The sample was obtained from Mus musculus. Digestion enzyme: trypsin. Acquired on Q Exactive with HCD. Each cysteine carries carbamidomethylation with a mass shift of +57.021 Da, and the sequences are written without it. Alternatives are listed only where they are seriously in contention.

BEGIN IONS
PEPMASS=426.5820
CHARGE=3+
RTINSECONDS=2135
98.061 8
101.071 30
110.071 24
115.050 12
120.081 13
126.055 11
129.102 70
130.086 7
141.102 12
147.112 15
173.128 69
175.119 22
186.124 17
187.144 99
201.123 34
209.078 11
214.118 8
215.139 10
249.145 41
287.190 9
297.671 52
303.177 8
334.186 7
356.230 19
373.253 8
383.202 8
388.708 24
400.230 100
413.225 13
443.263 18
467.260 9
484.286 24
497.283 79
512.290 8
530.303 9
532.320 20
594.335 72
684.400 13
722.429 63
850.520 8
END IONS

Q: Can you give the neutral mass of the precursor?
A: First m/z − 1.00728, then × 3: 1276.724 Da.

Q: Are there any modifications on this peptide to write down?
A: Modified: yes (a diglycine remnant of ubiquitin on K3).

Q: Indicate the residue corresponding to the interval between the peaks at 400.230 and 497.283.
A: Gap of 97.053 observed, consistent with residue mass 97.053 for proline (P).

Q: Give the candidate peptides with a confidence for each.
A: SIK[GG]LQPPPAGR (99%)

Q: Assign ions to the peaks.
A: {"400.230": "y4", "497.283": "y5", "594.335": "y6", "173.128": "a2", "297.671": "y6(2+)", "249.145": "y5(2+)", "201.123": "b2", "101.071": "Imm-Q", "484.286": "int. K[GG]LQ", "175.119": "y1", "356.230": "int. IK[GG]", "443.263": "b3", "684.400": "b5", "303.177": "y3", "383.202": "y4-NH3"}

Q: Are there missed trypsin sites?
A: No.

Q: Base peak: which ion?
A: At m/z 400.230 the ion is y4, which denotes the last 4 residues (PAGR), charge 1+.